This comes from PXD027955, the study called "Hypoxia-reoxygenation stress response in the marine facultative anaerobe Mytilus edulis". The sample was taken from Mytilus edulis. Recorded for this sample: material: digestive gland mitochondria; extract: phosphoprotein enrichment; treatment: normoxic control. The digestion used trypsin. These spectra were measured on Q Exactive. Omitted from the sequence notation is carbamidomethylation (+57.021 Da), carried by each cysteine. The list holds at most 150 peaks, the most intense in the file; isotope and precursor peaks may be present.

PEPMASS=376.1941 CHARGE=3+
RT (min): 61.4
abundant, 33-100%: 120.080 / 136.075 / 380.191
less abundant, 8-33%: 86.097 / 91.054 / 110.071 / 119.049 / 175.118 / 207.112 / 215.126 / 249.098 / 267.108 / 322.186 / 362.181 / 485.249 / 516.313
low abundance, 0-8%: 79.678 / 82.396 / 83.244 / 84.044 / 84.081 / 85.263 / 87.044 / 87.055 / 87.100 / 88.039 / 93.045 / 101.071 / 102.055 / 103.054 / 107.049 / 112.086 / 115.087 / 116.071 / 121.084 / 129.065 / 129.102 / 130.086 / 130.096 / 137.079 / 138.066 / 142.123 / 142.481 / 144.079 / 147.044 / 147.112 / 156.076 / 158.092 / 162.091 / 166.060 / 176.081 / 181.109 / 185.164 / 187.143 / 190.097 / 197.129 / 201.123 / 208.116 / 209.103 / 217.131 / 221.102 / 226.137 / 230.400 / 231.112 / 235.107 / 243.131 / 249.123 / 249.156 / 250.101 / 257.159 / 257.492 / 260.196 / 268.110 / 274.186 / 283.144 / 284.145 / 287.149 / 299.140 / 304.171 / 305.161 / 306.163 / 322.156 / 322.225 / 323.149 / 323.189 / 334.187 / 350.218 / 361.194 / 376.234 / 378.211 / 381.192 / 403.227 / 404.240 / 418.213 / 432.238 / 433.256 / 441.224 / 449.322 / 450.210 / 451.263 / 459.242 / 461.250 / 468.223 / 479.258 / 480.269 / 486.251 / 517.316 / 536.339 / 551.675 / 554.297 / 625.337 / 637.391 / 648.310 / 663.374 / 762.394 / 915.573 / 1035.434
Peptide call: EHIVYYFR - 99%
PTMs: none; Calculated mass: 1125.5607 Da; Bond coverage: 6 of 7; Measured neutral mass: 1125.560 Da
Fragment annotation:
84.044 → E-H2O immonium
86.097 → L/I immonium
87.100 → L/I immonium iso1
102.055 → a1
110.071 → H immonium
112.086 → R-NH3 immonium
120.080 → F immonium
121.084 → F immonium iso1
136.075 → Y immonium
137.079 → Y immonium iso1
158.092 → y1-NH3
175.118 → y1
243.131 → y3++
249.098 → b2-H2O
250.101 → b2-H2O iso1
267.108 → b2
268.110 → b2 iso1
305.161 → y2-NH3
306.163 → y2-NH3 iso1
322.186 → y2
323.189 → y2 iso1
350.218 → HIV internal
362.181 → b3-H2O
380.191 → b3
381.192 → b3 iso1
451.263 → a4
461.250 → b4-H2O
468.223 → y3-NH3
479.258 → b4
485.249 → y3
486.251 → y3 iso1
648.310 → y4